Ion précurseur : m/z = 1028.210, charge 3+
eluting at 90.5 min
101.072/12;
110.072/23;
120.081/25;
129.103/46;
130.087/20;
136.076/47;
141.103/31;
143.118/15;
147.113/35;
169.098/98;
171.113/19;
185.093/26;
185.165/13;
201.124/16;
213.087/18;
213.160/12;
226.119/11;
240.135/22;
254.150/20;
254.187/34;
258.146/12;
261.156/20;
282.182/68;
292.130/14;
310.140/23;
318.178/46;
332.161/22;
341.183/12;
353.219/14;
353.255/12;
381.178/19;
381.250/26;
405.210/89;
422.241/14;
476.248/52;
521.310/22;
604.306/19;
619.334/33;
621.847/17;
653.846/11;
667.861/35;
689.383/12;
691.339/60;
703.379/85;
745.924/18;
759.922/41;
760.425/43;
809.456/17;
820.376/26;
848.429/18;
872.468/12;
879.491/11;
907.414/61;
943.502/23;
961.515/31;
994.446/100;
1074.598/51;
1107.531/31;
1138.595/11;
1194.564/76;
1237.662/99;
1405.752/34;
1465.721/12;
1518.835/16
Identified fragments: imm. Q = 101.072; imm. H = 110.072; y1-H2O+ = 129.103; y1-NH3+ = 130.087; imm. Y = 136.076; PA-CO internal = 141.103; a2+ = 143.118; y1+ = 147.113; PA internal = 169.098; b2+ = 171.113; SP internal = 185.093; IV-CO internal = 185.165; IS internal = 201.124; IV internal = 213.160; VGT-H2O internal = 240.135; VGT internal = 258.146; y2+ = 261.156; PAI internal = 282.182; y3+ = 318.178; YPA internal = 332.161; PAIV internal = 381.250; y4+ = 405.210; y5+ = 476.248; y6+ = 604.306; b11++ = 619.334; b12++ = 667.861; y7+ = 691.339; b13++ = 703.379; b14++ = 759.922; b14++ M+1 = 760.425; b15++ = 809.456; y8+ = 820.376; b8+ = 848.429; b17-H2O++ = 879.491; y9+ = 907.414; b9-H2O+ = 943.502; b9+ = 961.515; y10+ = 994.446; b10+ = 1074.598; y11+ = 1107.531; y12+ = 1194.564; b11+ = 1237.662; b13+ = 1405.752; y15+ = 1465.721; b14+ = 1518.835
Peptide candidates:
- VAQDSPHLILYPAIVGTISLSSESQASGNK (secure)
PTMs: none
Intensity explained: 84%
Species: Homo sapiens
Residues the ladder does not order: V1-A2, Q3-L8, G16-I18

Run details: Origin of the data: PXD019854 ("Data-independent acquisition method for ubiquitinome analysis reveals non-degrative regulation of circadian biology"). Species of origin: Homo sapiens. The study develops a data-independent acquisition workflow for antibody-enriched diGly (ubiquitin remnant) peptides and applies it to TNF signaling and the circadian ubiquitinome in human cell lines. Sample conditions: strain: U2OS; material: cells; treatment: MG132 (proteasome inhibitor); dose: 10 µM; time: 4 h; medium: DMEM with 10% fetal bovine serum; extract: diGly (K-ε-GG) antibody enrichment; fraction: pool P1. Digest: trypsin. Spectra from Q Exactive, fragmentation method HCD.